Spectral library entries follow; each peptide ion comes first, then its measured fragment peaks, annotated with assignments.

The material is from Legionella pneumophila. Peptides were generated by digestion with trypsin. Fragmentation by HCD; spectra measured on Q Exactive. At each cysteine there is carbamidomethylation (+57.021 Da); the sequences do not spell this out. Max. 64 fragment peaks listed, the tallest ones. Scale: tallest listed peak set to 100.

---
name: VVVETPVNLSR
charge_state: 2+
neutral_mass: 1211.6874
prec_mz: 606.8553
mz_array: [102.055,150.058,154.050,171.149,175.119,180.102,196.144,197.128,199.144,201.123,214.155,215.139,217.082,224.139,225.123,229.118,231.097,242.150,243.134,244.100,245.077,261.126,263.069,263.142,298.212,302.359,302.370,312.155,313.702,326.171,328.114,328.186,330.166,343.203,344.181,354.166,362.138,376.153,384.721,387.271,390.133,393.727,411.223,427.255,429.233,447.227,468.208,475.222,489.278,498.777,570.240,597.827,626.398,685.399,727.446,742.420,786.447,842.472,862.465,897.478,915.489,971.516,996.547,1014.558]
intensity_array: [10,8,5,96,15,41,13,36,100,16,23,11,6,12,13,27,5,7,5,11,6,35,8,6,14,12,8,9,6,19,6,7,13,10,15,6,14,56,11,5,6,10,8,5,5,32,8,27,7,7,8,29,69,97,27,7,57,28,7,6,66,35,7,90]
ann: ["E immonium",null,null,"a(2)","y(1)",null,null,"int(PV)","b(2)","int(LS)",null,null,null,null,null,"int(VE)","int(ET)",null,null,null,null,null,null,null,"b(3)",null,null,"int(VET-H2O)",null,null,null,"int(VVE)","int(VET)","y(6)++",null,null,null,null,"y(7)-H2O++",null,null,"y(7)++",null,"b(4)","int(VVET)",null,null,null,"y(4)","y(9)-H2O++",null,null,null,"y(6)",null,null,"y(7)",null,null,"y(8)-H2O","y(8)",null,"y(9)-H2O","y(9)"]
How sure: highly likely